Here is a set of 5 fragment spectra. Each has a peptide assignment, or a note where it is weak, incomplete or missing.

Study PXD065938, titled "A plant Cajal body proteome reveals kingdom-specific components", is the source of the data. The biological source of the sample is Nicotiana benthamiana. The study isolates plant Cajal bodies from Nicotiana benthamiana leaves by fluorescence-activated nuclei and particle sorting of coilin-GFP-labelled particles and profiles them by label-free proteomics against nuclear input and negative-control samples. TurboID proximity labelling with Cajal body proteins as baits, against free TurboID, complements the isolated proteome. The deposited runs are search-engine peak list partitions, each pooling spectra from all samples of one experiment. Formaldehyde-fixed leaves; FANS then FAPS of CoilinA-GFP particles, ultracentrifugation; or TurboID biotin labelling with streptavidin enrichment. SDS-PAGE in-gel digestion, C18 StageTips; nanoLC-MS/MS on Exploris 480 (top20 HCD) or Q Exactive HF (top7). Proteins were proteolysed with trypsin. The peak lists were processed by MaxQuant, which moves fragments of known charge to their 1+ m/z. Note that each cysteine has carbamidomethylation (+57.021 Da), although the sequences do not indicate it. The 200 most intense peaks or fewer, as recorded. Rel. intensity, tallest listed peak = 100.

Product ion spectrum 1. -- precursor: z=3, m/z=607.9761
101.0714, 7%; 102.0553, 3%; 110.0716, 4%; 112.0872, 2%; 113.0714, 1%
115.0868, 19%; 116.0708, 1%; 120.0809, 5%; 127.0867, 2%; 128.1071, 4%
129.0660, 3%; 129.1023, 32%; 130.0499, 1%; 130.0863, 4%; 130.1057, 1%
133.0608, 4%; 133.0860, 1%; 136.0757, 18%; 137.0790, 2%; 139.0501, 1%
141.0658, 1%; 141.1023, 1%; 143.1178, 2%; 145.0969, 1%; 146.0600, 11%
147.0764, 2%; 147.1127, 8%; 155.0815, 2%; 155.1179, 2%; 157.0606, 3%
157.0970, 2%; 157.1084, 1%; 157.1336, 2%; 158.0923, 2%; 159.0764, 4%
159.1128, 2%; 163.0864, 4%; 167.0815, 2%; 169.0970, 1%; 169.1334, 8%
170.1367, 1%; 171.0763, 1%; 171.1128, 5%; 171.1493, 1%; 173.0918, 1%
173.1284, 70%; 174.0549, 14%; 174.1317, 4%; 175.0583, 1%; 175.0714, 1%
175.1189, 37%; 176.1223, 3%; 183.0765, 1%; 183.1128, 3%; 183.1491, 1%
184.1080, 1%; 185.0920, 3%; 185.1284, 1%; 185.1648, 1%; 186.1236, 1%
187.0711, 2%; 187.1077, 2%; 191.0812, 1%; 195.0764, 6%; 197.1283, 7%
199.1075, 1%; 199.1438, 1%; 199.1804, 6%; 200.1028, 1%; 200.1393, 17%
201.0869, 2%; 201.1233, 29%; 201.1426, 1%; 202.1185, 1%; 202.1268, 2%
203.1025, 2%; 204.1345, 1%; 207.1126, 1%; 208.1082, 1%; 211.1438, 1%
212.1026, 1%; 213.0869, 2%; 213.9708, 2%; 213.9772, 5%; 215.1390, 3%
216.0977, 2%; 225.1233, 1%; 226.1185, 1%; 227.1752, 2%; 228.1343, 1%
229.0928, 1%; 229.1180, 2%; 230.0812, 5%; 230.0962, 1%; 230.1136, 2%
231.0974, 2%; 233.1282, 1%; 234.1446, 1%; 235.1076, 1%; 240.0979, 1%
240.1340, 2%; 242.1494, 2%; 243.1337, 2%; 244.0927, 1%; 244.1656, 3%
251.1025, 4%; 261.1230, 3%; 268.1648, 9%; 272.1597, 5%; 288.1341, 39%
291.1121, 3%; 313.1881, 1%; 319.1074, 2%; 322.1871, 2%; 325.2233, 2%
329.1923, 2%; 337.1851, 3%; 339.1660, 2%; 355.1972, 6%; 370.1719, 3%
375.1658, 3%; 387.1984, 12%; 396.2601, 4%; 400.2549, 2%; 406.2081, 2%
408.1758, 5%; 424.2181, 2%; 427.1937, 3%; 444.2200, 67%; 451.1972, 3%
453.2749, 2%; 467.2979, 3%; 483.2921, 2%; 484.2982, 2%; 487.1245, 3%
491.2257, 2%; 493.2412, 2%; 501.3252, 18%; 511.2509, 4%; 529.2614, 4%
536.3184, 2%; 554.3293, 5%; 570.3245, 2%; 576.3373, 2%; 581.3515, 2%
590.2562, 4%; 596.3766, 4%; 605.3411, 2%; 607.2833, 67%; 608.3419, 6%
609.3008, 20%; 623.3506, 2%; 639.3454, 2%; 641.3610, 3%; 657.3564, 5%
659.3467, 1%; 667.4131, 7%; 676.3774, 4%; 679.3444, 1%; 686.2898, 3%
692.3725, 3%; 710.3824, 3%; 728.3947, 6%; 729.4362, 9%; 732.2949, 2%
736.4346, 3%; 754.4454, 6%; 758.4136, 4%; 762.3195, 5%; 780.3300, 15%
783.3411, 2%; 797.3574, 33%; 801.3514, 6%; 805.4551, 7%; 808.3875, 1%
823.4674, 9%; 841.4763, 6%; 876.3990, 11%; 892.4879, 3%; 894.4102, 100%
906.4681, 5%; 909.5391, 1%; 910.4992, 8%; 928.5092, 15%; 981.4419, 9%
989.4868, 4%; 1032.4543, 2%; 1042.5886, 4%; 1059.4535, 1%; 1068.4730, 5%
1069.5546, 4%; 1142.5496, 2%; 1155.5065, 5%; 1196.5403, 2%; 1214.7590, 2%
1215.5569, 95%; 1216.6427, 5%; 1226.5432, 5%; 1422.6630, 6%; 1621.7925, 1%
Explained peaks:
175.1189 → y1 +R
387.1984 → y3 +PD
444.2200 → y4 +G
797.3574 → y6 +W[Trp->Kynurenin]Y
894.4102 → y7 +P
981.4419 → y8 +S
491.2257 → y8²⁺
1068.4730 → y9 +S
1155.5065 → y10 +S
1226.5432 → y11 +A
1422.6630 → y13 +PV
1621.7925 → y15 +AK
201.1233 → b2 +TV
272.1597 → b3 +A
400.2549 → b4 +K
596.3766 → b6 +PV
667.4131 → b7 +A
754.4454 → b8 +S
841.4763 → b9 +S
928.5092 → b10 +S
157.1084 → y1-H2O
158.0923 → y1-NH3
370.1719 → y3-NH3
427.1937 → y4-NH3
590.2562 → y5-NH3
780.3300 → y6-NH3
876.3990 → y7-H2O
183.1128 → b2-H2O
736.4346 → b8-H2O
823.4674 → b9-H2O
910.4992 → b10-H2O
173.1284 → a2
244.1656 → a3
127.0867 → int. GP-CO
141.0658 → int. AS-H2O
143.1178 → int. VA-CO
147.0764 → int. SS-CO
155.0815 → int. GP
157.0606 → int. SS-H2O
157.0970 → int. SP-CO
159.0764 → int. AS
167.0815 → int. SP-H2O
169.1334 → int. PV-CO
171.1128 → int. VA
175.0714 → int. SS
185.0920 → int. SP
197.1283 → int. PV
200.1393 → int. AK
213.0869 → int. PD
268.1648 → int. PVA
288.1341 → int. PW[Trp->Kynurenin]
325.2233 → int. KPV
355.1972 → int. PVAS
375.1658 → int. SPW[Trp->Kynurenin]
396.2601 → int. VAKP
451.1972 → int. PW[Trp->Kynurenin]Y
529.2614 → int. PVASSS
112.0872 → immonium R-NH3
136.0757 → immonium Y
137.0790 → immonium Y+i
170.1367 → int. PV-CO+i
174.1317 → a2+i
176.1223 → y1+i
201.1426 → int. AK+i
202.1268 → b2+i
Best match: TVAKPVASSSPW[Trp->Kynurenin]YGPDR (90%)

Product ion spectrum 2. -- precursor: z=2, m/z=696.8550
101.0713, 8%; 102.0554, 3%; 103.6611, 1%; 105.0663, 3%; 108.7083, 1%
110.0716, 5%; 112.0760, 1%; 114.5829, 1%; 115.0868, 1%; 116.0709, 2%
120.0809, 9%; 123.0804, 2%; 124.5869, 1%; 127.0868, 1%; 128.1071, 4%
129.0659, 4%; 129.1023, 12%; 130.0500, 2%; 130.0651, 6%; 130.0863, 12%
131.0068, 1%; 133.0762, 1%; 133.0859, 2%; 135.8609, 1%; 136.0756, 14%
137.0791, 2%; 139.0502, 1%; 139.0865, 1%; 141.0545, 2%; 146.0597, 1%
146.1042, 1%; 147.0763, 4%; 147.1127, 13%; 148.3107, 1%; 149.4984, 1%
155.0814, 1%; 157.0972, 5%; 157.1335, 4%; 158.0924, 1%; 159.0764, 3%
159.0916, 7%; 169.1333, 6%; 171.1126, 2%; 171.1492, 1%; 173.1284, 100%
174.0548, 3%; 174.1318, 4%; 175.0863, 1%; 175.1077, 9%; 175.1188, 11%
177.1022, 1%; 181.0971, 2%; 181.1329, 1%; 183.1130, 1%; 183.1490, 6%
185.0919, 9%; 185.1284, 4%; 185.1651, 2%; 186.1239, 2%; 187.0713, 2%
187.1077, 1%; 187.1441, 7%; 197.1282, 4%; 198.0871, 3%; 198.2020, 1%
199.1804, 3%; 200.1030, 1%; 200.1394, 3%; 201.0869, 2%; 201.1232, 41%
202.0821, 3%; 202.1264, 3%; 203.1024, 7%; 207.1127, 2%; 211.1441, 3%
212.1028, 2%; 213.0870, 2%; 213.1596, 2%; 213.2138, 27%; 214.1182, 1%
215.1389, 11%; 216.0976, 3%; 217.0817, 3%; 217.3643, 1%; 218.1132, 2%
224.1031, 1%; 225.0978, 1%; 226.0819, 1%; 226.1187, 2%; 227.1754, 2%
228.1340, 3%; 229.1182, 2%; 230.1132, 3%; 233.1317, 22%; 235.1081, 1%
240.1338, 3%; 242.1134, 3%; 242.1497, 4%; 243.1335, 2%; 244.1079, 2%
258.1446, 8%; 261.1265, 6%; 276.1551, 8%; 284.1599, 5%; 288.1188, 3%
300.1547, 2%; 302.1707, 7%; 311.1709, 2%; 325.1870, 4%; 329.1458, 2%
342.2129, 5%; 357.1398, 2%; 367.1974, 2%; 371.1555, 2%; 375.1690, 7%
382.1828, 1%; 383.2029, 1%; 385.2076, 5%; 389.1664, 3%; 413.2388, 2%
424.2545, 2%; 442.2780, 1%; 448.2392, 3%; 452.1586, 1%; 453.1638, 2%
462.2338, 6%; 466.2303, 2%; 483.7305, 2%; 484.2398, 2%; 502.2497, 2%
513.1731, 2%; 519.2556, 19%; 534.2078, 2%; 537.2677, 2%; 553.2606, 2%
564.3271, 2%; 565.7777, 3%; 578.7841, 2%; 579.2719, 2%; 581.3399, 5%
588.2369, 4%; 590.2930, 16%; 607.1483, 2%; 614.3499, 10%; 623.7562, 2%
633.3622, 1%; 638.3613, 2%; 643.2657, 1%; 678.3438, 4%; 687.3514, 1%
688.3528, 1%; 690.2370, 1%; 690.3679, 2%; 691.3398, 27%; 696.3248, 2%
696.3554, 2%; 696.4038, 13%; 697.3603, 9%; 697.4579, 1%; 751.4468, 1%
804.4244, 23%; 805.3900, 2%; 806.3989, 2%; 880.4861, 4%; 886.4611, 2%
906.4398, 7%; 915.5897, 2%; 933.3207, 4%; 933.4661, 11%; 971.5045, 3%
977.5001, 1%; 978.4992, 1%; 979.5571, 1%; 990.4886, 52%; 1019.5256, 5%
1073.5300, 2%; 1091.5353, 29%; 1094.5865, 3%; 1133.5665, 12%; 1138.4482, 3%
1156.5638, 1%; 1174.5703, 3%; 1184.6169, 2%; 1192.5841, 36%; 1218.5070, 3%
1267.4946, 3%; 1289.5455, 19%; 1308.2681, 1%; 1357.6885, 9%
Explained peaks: none
Best match: not identified

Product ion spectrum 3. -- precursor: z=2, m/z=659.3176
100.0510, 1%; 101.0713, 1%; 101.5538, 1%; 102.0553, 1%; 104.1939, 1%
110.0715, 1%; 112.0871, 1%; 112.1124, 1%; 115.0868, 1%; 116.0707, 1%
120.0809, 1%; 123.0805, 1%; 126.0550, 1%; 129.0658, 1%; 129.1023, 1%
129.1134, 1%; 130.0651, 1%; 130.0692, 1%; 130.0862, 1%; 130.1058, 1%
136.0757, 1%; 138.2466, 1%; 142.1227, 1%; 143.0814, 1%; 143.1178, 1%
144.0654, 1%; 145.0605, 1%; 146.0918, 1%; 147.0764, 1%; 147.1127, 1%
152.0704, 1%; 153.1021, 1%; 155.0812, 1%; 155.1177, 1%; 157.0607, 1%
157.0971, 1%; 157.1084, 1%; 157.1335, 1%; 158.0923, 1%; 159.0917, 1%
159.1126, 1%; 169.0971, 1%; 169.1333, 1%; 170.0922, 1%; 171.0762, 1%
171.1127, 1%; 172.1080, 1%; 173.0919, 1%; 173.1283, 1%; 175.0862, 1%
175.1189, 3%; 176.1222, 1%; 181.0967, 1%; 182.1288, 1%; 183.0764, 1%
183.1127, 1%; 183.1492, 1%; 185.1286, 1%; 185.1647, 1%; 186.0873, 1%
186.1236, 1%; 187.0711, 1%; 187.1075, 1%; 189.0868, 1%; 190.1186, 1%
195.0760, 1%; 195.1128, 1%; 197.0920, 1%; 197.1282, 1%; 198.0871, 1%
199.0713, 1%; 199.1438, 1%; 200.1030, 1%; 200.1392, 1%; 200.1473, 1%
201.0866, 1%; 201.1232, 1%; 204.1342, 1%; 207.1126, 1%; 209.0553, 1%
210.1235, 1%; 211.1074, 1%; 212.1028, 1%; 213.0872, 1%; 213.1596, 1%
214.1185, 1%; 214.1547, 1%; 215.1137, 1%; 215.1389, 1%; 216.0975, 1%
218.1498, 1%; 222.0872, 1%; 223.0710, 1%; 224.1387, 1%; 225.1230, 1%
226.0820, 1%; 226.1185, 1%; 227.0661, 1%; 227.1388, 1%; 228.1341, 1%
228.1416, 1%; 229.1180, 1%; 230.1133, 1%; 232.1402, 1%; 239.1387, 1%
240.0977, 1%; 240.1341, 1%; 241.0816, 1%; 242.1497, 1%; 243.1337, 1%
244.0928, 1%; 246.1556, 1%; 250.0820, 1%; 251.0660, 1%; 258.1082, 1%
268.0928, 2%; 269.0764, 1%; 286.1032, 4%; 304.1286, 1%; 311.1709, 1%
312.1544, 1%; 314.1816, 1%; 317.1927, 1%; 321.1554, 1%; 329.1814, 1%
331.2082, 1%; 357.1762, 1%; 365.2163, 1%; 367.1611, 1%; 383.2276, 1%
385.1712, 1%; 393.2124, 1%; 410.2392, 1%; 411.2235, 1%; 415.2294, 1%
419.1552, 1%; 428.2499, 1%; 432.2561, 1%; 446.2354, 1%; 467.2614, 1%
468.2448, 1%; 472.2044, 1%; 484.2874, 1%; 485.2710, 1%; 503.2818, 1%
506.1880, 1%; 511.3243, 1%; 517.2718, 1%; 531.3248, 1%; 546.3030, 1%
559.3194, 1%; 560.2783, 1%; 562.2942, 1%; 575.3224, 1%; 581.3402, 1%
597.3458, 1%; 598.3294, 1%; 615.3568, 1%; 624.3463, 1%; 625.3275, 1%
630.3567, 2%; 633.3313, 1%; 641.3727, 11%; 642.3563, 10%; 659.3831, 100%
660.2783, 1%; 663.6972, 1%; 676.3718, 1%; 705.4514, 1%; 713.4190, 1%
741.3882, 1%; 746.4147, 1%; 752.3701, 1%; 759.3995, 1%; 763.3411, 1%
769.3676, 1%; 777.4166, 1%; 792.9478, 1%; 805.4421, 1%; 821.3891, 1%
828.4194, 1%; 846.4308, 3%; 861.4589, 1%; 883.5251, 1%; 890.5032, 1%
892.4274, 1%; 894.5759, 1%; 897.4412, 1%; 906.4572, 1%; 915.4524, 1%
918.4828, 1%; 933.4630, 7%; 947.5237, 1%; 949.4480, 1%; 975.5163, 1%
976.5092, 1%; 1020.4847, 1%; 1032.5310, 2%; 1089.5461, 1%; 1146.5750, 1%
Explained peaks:
175.1189 → y1 +R
246.1556 → y2 +A
317.1927 → y3 +A
446.2354 → y4 +E
559.3194 → y5 +L
630.3567 → y6 +A
759.3995 → y7 +E
846.4308 → y8 +S
933.4630 → y9 +S
1032.5310 → y10 +V
1146.5750 → y11 +N
286.1032 → b2 +[Acetyl]-EN
385.1712 → b3 +V
472.2044 → b4 +S
157.1084 → y1-H2O
158.0923 → y1-NH3
741.3882 → y7-H2O
828.4194 → y8-H2O
915.4524 → y9-H2O
268.0928 → b2-H2O
269.0764 → b2-NH3
367.1611 → b3-H2O
144.0654 → a1
258.1082 → a2
357.1762 → a3
102.0553 → immonium E
112.0871 → immonium R-NH3
129.1134 → immonium R
176.1222 → y1+i
Best match: [Acetyl]-ENVSSEALEAAR (65%)

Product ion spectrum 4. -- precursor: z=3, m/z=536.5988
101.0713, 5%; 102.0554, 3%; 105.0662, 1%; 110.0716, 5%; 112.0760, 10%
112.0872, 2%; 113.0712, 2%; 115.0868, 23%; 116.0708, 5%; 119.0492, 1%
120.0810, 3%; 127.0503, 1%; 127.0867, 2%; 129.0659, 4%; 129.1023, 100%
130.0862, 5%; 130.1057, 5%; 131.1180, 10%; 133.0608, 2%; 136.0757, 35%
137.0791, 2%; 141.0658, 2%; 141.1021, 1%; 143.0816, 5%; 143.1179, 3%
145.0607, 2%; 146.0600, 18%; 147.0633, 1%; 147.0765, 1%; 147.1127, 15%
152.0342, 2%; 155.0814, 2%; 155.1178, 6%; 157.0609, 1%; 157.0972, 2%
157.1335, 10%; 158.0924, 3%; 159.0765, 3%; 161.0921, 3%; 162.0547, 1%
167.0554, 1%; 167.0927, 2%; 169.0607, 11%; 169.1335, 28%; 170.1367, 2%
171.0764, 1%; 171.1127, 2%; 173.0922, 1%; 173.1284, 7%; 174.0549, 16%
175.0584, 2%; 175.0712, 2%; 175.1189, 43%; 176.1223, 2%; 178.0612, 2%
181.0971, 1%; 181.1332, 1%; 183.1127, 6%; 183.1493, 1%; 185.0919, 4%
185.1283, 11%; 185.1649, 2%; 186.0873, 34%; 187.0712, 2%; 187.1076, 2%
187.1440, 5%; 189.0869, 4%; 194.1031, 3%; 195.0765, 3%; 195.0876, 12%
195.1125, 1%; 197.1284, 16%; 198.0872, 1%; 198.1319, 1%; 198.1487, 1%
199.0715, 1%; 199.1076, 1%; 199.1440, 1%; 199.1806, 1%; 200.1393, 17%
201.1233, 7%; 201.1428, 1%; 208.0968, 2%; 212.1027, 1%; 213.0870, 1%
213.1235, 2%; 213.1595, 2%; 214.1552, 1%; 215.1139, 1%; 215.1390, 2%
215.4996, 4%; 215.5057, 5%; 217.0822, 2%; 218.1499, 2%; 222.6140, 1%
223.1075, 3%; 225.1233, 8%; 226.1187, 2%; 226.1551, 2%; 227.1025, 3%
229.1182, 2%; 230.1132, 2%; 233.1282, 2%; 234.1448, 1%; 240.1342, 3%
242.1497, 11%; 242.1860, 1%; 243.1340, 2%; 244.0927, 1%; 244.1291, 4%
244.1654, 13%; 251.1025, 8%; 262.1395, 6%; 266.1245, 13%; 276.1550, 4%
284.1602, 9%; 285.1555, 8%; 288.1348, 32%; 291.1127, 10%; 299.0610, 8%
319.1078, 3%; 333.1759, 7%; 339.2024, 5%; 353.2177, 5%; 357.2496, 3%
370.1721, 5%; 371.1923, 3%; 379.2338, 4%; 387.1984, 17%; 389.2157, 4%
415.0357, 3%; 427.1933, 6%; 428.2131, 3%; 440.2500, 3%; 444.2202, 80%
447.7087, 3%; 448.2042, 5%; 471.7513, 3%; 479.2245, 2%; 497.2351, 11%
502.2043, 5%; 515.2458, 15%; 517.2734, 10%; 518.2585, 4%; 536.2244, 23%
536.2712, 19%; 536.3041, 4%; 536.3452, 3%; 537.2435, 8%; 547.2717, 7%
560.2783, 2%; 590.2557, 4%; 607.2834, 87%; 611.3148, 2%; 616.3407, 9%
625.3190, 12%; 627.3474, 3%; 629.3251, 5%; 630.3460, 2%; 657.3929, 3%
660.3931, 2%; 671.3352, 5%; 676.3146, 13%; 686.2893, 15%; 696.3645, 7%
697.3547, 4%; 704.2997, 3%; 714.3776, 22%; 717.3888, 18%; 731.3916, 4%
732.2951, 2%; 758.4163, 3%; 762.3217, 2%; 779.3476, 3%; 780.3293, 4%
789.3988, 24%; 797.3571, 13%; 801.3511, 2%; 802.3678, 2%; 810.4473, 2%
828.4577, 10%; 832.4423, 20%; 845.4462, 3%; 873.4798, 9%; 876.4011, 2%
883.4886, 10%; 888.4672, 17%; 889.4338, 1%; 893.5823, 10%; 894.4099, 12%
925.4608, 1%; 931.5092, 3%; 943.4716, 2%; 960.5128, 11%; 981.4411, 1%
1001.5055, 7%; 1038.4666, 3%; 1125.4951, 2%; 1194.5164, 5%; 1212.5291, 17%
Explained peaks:
175.1189 → y1 +R
387.1984 → y3 +PD
194.1031 → y3²⁺
444.2202 → y4 +G
222.6140 → y4²⁺
607.2834 → y5 +Y
797.3571 → y6 +W[Trp->Kynurenin]
894.4099 → y7 +P
447.7087 → y7²⁺
981.4411 → y8 +S
1038.4666 → y9 +G
1125.4951 → y10 +S
1212.5291 → y11 +S
200.1393 → b2 +AK
242.1497 → b5²⁺ +PVS
627.3474 → b7 +SG
714.3776 → b8 +S
1001.5055 → b10 +PW[Trp->Kynurenin]
158.0924 → y1-NH3
370.1721 → y3-NH3
427.1933 → y4-NH3
590.2557 → y5-NH3
779.3476 → y6-H2O
780.3293 → y6-NH3
876.4011 → y7-H2O
1194.5164 → y11-H2O
183.1127 → b2-NH3
379.2338 → b4-NH3
696.3645 → b8-H2O
697.3547 → b8-NH3
284.1602 → int. PVS
371.1923 → int. PVSS
428.2131 → int. PVSSG
515.2458 → int. PVSSGS
112.0872 → immonium R-NH3
136.0757 → immonium Y
137.0791 → immonium Y+i
176.1223 → y1+i
201.1428 → b2+i
Best match: AKPVSSGSPW[Trp->Kynurenin]YGPDR (85%); KAPVSSGSPW[Trp->Kynurenin]YGPDR (5%)
Two adjacent residues could be the other way round.

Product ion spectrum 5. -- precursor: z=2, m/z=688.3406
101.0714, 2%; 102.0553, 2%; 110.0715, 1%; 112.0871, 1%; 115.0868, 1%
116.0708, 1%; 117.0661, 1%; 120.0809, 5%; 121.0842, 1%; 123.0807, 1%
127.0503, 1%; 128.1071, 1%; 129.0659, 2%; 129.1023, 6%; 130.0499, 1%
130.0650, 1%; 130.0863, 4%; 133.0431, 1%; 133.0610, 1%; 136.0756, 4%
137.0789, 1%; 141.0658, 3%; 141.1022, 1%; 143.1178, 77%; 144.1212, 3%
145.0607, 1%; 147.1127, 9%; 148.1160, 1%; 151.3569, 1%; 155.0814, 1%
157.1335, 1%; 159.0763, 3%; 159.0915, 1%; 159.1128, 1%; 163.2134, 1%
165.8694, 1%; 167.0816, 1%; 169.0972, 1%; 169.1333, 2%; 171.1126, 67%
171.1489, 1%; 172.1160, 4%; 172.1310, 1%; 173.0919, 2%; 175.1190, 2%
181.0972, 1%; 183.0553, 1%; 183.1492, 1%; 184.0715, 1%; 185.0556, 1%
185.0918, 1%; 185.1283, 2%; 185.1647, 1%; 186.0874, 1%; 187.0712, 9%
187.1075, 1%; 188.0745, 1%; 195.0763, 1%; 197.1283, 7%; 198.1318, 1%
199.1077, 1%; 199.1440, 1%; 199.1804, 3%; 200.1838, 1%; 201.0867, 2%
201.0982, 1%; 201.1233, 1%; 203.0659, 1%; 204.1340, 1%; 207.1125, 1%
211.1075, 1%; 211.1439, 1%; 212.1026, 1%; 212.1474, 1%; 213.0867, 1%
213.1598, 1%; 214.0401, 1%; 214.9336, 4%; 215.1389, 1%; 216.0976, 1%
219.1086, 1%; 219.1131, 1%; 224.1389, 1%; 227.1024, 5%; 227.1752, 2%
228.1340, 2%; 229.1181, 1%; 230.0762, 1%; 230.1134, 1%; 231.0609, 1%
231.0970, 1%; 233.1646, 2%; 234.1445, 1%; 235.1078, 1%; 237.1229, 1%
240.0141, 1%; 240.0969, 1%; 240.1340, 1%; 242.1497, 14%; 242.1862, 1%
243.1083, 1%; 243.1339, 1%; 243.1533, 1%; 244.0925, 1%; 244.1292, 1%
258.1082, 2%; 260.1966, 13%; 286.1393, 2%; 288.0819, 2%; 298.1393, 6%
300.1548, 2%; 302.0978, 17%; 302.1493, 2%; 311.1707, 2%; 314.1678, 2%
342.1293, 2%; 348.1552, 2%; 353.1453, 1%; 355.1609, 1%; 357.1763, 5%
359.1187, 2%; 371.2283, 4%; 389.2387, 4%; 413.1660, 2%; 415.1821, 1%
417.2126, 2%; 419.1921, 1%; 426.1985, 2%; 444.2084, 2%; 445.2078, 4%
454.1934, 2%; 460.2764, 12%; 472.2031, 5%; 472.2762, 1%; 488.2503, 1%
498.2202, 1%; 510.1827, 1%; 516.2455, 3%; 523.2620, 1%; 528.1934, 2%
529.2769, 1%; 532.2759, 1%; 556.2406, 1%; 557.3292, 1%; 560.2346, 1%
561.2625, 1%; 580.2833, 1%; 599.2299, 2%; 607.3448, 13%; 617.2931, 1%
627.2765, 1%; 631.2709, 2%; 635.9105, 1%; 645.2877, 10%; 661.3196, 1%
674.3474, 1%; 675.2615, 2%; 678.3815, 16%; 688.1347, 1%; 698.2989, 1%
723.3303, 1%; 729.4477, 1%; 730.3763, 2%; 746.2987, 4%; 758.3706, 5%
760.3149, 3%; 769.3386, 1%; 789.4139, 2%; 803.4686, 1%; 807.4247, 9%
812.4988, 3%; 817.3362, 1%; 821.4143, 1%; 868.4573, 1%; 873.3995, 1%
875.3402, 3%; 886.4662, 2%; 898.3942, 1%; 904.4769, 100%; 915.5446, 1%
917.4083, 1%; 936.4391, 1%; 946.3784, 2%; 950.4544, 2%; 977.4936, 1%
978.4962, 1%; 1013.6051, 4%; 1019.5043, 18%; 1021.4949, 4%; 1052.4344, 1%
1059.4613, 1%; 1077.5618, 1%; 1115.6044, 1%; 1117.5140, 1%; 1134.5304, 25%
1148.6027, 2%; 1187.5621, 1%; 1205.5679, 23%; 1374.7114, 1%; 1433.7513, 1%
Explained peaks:
147.1127 → y1 +K
260.1966 → y2 +L
389.2387 → y3 +E
460.2764 → y4 +A
607.3448 → y5 +F
678.3815 → y6 +A
807.4247 → y7 +E
904.4769 → y8 +P
1019.5043 → y9 +D
1134.5304 → y10 +D
1205.5679 → y11 +A
171.1126 → b2 +GL
242.1497 → b3 +A
357.1763 → b4 +D
472.2031 → b5 +D
698.2989 → b7 +PE
769.3386 → b8 +A
129.1023 → y1-H2O
130.0863 → y1-NH3
242.1862 → y2-H2O
371.2283 → y3-H2O
789.4139 → y7-H2O
886.4662 → y8-H2O
1117.5140 → y10-NH3
1187.5621 → y11-H2O
224.1389 → b3-H2O
454.1934 → b5-H2O
898.3942 → b9-H2O
143.1178 → a2
444.2084 → a5
157.1335 → int. LA-CO
159.0763 → int. AD-CO
173.0919 → int. EA-CO
185.0918 → int. DP-CO
185.1283 → int. LA
187.0712 → int. AD
199.1077 → int. PE-CO
201.0867 → int. EA
203.0659 → int. DD-CO
213.0867 → int. DP
215.1389 → int. EL-CO
219.1131 → int. AF
227.1024 → int. PE
231.0609 → int. DD
243.1339 → int. EL
298.1393 → int. PEA
300.1548 → int. LAD
302.0978 → int. ADD
342.1293 → int. DPE
348.1552 → int. EAF
413.1660 → int. DPEA
415.1821 → int. LADD
419.1921 → int. EAFA
445.2078 → int. PEAF
516.2455 → int. PEAFA
645.2877 → int. PEAFAE
102.0553 → immonium E
120.0809 → immonium F
121.0842 → immonium F+i
144.1212 → a2+i
148.1160 → y1+i
172.1160 → b2+i
188.0745 → int. AD+i
Best match: GLADDPEAFAELK (99%)